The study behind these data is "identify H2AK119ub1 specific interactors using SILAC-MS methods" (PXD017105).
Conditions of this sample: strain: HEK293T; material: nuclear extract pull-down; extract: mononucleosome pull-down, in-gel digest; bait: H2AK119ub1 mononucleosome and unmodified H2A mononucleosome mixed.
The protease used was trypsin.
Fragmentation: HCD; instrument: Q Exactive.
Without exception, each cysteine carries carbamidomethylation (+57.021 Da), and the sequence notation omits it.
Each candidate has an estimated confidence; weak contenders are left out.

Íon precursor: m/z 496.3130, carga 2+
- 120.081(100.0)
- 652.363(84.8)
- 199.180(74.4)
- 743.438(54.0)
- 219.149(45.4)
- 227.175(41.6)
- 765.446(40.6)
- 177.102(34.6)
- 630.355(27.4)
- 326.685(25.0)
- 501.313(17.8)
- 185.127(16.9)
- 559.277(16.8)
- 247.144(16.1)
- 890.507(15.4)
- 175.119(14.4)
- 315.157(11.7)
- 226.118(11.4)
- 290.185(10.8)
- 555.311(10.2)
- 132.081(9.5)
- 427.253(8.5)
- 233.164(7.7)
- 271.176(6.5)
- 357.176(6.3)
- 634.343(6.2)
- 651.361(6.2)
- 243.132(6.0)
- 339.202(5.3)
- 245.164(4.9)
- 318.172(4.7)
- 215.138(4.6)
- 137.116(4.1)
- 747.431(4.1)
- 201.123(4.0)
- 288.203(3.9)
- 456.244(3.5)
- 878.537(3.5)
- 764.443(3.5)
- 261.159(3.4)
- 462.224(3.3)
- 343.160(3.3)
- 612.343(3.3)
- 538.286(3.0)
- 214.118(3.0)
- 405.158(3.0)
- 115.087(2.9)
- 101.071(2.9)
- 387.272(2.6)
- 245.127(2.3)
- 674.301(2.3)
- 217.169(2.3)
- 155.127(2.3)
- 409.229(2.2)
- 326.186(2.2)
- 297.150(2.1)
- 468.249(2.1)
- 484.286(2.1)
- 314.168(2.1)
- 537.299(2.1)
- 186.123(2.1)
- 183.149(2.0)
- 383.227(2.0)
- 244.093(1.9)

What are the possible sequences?
LILPQLER[Label:13C(6)15N(4)] (99%)

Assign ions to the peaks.
Imm-Q = 101.071; y1 = 185.127; a2 = 199.180; b2 = 227.175; y2 = 314.168; y5-NH3^2+ = 318.172; y5^2+ = 326.685; internal LPQ = 339.202; y6^2+ = 383.227; y3 = 427.253; y4-H2O = 537.299; y4-NH3 = 538.286; y4 = 555.311; y5 = 652.363; y6-H2O = 747.431; y6 = 765.446; y7 = 878.537

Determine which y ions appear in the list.
y1, y2, y3, y4, y5, y6 and y7.

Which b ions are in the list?
b2.